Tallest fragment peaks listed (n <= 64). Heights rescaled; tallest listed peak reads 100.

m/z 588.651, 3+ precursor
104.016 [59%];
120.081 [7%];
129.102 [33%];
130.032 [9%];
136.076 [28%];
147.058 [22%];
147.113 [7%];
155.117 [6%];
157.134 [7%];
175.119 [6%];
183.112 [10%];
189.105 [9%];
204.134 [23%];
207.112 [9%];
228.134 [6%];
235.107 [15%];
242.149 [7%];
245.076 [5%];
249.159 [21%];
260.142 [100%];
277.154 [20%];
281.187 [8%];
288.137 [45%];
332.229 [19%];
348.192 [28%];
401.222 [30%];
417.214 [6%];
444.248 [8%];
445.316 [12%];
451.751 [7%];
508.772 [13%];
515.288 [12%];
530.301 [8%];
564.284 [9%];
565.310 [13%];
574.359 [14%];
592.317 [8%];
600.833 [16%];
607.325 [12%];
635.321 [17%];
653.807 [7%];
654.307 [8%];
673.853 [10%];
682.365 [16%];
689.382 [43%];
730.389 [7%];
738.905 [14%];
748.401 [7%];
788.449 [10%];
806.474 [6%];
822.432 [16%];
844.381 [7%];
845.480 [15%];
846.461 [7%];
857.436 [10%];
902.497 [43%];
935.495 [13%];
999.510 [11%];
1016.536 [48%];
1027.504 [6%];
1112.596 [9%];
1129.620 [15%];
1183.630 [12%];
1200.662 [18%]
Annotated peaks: y1 = 147.113, y2 = 204.134, y3 = 332.229, y4 = 445.316, y5 = 574.359, y6 = 689.382, y7 = 788.449, y8 = 845.480, y9 = 902.497, y9++ = 451.751, y10 = 1016.536, y10++ = 508.772, y11 = 1129.620, y11++ = 565.310, y12 = 1200.662, y12++ = 600.833, y13++ = 682.365, y14++ = 738.905, b2 = 288.137, b3 = 401.222, b4 = 564.284, b5 = 635.321, b6 = 748.401, y1-H2O = 129.102, y10-NH3 = 999.510, y11-NH3 = 1112.596, y12-NH3 = 1183.630, y12-NH3++ = 592.317, y13-NH3++ = 673.853, b6-H2O = 730.389, a1 = 147.058, a2 = 260.142, a5 = 607.325, int. YA-CO = 207.112, int. LN = 228.134, int. YA = 235.107, int. DE = 245.076, int. LY-CO = 249.159, int. LY = 277.154, int. LYA = 348.192, Y immonium = 136.076
First choice: C(pam)LLYALNGGVDELKGK - 0.75
Measured neutral mass: 1762.931 Da

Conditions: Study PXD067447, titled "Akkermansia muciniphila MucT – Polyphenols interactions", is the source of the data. Organism of origin: Akkermansia muciniphila ATCC BAA-835. Experimental condition: strain: MucT (ATCC BAA-835); material: cells; medium: basal medium; treatment: vehicle control; time: 21 h. Proteins were digested with trypsin. How were the spectra acquired? On Orbitrap Exploris 480, using HCD.